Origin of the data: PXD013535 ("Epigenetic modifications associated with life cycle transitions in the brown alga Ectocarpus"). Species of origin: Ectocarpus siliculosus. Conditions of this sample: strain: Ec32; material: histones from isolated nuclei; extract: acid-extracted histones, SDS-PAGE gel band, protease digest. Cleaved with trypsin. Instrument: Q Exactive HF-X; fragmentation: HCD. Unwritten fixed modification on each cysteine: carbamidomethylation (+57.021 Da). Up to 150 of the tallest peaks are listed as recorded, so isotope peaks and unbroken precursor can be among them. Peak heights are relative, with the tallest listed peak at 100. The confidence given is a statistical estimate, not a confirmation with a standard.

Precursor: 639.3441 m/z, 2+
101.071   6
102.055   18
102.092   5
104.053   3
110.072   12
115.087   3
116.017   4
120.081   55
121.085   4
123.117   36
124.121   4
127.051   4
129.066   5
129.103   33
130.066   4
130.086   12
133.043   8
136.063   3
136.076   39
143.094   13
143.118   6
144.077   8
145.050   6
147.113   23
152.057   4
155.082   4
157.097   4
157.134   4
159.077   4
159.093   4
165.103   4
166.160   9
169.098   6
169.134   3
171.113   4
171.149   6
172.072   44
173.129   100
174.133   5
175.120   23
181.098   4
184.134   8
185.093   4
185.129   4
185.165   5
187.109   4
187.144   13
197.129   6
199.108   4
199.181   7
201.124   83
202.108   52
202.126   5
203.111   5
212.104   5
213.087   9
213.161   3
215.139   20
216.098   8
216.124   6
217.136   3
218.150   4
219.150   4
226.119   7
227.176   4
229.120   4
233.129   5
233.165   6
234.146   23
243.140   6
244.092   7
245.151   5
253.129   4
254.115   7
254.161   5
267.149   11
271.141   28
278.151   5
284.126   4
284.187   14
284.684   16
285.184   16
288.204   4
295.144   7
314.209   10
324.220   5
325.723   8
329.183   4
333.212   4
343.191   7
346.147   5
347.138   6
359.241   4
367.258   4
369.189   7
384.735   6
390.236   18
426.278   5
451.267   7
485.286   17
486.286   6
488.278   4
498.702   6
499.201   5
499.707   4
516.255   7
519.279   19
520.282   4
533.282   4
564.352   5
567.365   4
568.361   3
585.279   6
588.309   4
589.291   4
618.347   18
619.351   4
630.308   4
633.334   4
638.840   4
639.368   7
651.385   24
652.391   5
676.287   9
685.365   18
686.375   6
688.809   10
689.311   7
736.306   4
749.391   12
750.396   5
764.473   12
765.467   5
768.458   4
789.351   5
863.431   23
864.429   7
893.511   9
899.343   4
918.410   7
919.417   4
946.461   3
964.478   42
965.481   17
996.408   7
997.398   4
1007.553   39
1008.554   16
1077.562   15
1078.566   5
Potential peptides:
- NGVNELSIYLR	99%
PTMs: none; Elemental formula: C56H92N16O18; Theoretical neutral mass: 1276.6776 Da; Error: -3.1 ppm; Intensity explained: 19%; Protein's organism: Ectocarpus siliculosus; Neutral mass: 1276.674 Da
Peaks accounted for:
175.120  y(1)
288.204  y(2)
451.267  y(3)
564.352  y(4)
651.385  y(5)
764.473  y(6)
893.511  y(7)
1007.553  y(8)
172.072  b(2)
271.141  b(3)
253.129  b(3)-H2O
254.115  b(3)-NH3
144.077  a(2)
102.055  Imm-E
136.076  Imm-Y
652.391  y(5) M+1
1008.554  y(8) M+1